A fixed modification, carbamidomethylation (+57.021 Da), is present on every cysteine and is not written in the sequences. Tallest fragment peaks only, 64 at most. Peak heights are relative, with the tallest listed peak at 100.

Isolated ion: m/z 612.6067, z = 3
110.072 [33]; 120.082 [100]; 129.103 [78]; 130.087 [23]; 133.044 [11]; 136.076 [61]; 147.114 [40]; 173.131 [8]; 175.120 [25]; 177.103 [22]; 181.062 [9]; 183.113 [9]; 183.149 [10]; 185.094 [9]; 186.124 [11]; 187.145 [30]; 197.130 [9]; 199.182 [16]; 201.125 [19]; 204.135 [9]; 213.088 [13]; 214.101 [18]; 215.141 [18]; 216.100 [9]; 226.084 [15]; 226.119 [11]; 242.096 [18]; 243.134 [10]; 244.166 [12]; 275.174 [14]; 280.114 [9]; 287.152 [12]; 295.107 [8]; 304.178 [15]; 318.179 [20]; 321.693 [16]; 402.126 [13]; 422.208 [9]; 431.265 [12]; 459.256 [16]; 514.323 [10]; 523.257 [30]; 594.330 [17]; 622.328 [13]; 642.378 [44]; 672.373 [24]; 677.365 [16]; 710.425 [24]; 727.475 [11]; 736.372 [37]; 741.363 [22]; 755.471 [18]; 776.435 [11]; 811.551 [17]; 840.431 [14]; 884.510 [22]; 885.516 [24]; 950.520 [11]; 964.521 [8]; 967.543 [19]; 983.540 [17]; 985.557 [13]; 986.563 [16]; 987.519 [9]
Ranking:
1. ENGGTENM[+15.9949]FVM[+15.9949]YLGNK (prob. 0.90)
Residues the ladder does not order: E1-M8, G14-N15
Peak assignments: 120.082 (immonium F), 129.103 (y1-H2O), 136.076 (immonium Y), 147.114 (y1), 130.087 (y1-NH3), 741.363 (y6), 318.179 (y3), 594.330 (y5), 677.365 (y6-CH4SO), 226.084 (b2-H2O), 840.431 (y7), 431.265 (y4), 776.435 (y7-CH4SO), 216.100 (a2), 987.519 (y8)

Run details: The biological material was derived from Homo sapiens. Sample details: material: integrin adhesion complexes from keratinocytes; time: 72 h culture; extract: DTBP-crosslinked integrin adhesion complex isolation, in-gel trypsin digestion. The digesting enzyme was trypsin. Note that the instrument was Q Exactive HF.